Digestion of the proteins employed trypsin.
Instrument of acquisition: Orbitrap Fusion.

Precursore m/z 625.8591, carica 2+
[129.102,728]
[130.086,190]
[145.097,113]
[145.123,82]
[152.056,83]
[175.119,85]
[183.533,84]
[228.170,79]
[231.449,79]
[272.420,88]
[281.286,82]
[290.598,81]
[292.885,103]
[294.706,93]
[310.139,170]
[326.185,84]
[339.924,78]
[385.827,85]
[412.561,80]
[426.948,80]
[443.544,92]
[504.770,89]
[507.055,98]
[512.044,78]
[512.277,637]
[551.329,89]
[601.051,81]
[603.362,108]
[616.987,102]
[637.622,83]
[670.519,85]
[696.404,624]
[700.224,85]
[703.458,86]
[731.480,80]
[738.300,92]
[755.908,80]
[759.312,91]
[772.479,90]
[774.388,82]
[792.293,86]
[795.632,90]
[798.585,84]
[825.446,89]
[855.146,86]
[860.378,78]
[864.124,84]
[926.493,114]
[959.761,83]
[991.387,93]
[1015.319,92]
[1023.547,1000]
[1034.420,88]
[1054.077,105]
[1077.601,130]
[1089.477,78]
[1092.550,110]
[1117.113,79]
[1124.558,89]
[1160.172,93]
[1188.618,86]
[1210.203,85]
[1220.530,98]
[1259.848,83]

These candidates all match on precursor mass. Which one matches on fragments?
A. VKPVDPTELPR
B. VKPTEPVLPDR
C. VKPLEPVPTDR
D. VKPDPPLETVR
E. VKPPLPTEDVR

Choice B, VKPTEPVLPDR. Series b and y, matched ions: 5 for A, 7 for B, 5 for C, 5 for D and 5 for E.

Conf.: 99%
Fragment ions: 175.119: y1, 228.170: b2, 512.277: y9^2+, 696.404: y6, 825.446: y7, 926.493: y8, 1023.547: y9